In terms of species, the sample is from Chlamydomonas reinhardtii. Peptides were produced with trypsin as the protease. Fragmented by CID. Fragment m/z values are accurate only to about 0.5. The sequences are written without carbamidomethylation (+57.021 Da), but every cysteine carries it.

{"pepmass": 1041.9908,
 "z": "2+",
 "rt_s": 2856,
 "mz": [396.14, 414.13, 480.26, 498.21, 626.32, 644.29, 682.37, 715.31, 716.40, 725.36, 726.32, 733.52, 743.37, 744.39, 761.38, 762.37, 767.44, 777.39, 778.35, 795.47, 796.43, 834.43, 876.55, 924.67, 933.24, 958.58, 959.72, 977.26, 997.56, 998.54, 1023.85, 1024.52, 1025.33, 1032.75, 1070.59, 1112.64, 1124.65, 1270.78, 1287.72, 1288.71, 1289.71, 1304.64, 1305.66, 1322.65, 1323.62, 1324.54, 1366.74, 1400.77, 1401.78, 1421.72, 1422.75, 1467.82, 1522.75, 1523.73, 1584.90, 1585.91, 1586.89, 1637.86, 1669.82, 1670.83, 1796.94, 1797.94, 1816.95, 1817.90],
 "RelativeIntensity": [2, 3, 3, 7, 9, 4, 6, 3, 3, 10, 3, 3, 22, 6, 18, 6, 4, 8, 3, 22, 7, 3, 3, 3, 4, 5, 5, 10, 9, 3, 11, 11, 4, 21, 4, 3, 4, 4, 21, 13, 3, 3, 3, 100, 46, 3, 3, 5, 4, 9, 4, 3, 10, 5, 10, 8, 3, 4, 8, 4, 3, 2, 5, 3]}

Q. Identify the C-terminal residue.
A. The residue is lysine (K).

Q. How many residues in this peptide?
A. Peptide length = 19 residues.

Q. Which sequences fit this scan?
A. EHFFTVPLDYNGSEATAGK
Certainty: near certain, 99%
Alternatives: nothing close

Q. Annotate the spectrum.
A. 396.14 [b3-H2O] | 414.13 [b3] | 644.29 [b5-H2O] | 682.37 [b11^2] | 733.52 [a6] | 743.37 [b6-H2O] | 761.38 [b6] | 762.37 [b6 M+1] | 834.43 [y9] | 997.56 [y10] | 998.54 [y10 M+1] | 1032.75 [prec-H2O^2] | 1112.64 [y11] | 1304.64 [y13-H2O] | 1322.65 [y13] | 1323.62 [y13 M+1] | 1421.72 [y14] | 1422.75 [y14 M+1] | 1522.75 [y15] | 1523.73 [y15 M+1] | 1669.82 [y16] | 1670.83 [y16 M+1] | 1816.95 [y17] | 1817.90 [y17 M+1]

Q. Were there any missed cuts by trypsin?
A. Zero.